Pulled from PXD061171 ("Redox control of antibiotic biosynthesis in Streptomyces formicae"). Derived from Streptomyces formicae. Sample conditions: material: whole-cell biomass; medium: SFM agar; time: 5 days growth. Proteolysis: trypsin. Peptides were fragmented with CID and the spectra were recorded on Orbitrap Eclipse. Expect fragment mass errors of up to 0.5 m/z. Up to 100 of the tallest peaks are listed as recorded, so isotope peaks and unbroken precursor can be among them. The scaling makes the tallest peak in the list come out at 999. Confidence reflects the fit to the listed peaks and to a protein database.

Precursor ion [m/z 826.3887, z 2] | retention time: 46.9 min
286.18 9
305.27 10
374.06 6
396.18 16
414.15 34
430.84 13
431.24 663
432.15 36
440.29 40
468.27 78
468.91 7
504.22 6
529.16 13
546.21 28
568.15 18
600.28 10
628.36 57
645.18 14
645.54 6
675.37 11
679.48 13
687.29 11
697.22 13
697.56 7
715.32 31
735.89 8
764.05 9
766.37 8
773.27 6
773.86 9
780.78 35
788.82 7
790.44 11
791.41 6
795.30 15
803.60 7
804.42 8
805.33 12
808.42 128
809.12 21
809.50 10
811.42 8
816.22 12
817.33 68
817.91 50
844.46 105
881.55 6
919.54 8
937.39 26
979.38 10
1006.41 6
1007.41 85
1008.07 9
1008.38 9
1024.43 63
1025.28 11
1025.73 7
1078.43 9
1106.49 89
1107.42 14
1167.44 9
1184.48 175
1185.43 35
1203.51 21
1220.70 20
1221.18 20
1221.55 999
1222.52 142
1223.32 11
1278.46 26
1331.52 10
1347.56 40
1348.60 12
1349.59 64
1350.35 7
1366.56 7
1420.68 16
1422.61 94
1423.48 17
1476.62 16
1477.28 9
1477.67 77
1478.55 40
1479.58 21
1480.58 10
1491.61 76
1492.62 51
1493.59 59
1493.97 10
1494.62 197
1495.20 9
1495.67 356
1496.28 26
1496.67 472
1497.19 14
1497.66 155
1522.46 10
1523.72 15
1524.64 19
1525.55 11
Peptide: [+304.2071]-YC[+57.0215]SEYVDGAQR
Probability correct: 99%
Next best: -
PTMs: a TMTpro tag on the N-terminus and carbamidomethylation on C2 | Molecular formula: C64[13C]7H107N17[15N]2O24S | Calculated mass: 1650.7633 Da | Matched intensity: 57% | Cleavages seen: 10 of 10 | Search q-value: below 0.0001 | Protein's organism: Streptomyces formicae | Residues whose order the peaks leave open: none
Ions assigned: 414.15 y4-NH3+, 431.24 y4+, 432.15 y4+ iso1, 440.29 a1+, 468.27 b1+, 546.21 y5+, 715.32 b3+, 808.42 y7+, 817.33 precursor-H2O++, 844.46 b4+, 937.39 y8+, 1007.41 b5+, 1024.43 y9+, 1025.28 y9+ iso1, 1106.49 b6+, 1107.42 b6+ iso1, 1184.48 y10+, 1185.43 y10+ iso1, 1203.51 b7-H2O+, 1221.55 b7+, 1222.52 b7+ iso1, 1278.46 b8+, 1349.59 b9+, 1477.67 b10+, 1478.55 b10+ iso1